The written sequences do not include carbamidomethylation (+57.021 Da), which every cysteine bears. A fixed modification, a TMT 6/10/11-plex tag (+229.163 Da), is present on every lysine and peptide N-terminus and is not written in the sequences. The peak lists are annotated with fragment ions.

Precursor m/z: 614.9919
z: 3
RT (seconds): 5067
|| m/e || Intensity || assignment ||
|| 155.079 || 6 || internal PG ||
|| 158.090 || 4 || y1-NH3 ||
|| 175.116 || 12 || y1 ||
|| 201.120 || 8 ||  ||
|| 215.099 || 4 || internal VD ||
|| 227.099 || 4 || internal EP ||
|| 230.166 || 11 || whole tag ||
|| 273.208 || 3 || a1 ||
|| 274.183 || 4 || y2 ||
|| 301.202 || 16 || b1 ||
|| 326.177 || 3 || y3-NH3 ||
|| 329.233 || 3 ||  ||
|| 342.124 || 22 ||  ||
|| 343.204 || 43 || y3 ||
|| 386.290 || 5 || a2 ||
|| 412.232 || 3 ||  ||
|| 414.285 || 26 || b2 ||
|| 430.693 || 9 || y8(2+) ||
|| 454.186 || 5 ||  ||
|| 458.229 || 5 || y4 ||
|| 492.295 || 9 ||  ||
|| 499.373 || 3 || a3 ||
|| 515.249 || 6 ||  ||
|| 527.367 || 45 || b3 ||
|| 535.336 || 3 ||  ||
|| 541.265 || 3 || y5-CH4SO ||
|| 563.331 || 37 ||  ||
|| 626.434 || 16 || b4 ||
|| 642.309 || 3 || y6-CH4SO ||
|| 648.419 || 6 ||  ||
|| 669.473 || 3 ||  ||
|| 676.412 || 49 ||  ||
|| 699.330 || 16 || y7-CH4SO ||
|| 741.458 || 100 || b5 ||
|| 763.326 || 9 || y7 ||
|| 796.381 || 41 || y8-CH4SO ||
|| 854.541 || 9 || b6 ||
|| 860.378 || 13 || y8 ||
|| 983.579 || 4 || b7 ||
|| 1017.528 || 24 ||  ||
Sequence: AILVDLEPGTM[Oxidation]DS[Dehydrated]VR
Probability: 0.90
Chemical formula: C77[13C]4H136N19[15N]O26S; Calculated mass: 1841.9760 Da; Mass error: -12.0 ppm; Matched intensity: 70%; Precursor neutral mass: 1841.954 Da

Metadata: Derived from Mus musculus. Sample details: run type: fraction series; material: striatum; mixed conditions: vehicle + L-dopa and sitagliptin + L-dopa; fraction: fraction 09. Digested with trypsin. Which instrument and fragmentation? Orbitrap Exploris 240 and HCD.